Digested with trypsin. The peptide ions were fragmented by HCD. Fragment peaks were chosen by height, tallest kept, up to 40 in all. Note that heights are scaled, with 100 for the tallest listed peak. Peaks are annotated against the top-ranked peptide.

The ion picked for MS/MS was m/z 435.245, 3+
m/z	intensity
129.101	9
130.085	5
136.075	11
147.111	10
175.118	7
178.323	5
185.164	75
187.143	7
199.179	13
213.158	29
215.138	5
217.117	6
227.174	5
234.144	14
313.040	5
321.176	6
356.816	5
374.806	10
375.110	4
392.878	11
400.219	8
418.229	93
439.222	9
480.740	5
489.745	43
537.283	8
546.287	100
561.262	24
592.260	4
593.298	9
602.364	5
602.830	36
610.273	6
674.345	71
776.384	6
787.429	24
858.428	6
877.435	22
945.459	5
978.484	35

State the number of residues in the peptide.
Number of residues: 12.

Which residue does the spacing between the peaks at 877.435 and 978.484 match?
Between the peaks lies a gap of 101.049, matching threonine (T), for which the residue mass is 101.048.

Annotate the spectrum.
147.111 y1 +K
234.144 y2 +S
321.176 y3 +S
418.229 y4 +P
776.384 y7 +SRD
877.435 y8 +T
439.222 y8++
978.484 y9 +T
489.745 y9++
546.287 y10++ +I
602.830 y11++ +L
213.158 b2 +VL
129.101 y1-H2O
130.085 y1-NH3
217.117 y2-NH3
400.219 y4-H2O
480.740 y9-H2O++
537.283 y10-H2O++
185.164 a2
187.143 int IT-CO
199.179 int LI-CO
215.138 int IT
227.174 int LI

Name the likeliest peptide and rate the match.
VLITTSRDPSSK 0.99

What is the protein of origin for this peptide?
U3 small nucleolar ribonucleoprotein protein IMP4 (Rt10032_c05g2212, A0A511KDZ9, Rhodotorula toruloides), residues 80 to 91 (shared; other genes: 2).

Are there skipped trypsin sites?
1 missed, following R7.

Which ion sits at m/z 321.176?
The identity of the m/z 321.176 peak is y3: the last 3 residues (SSK), charge 1+.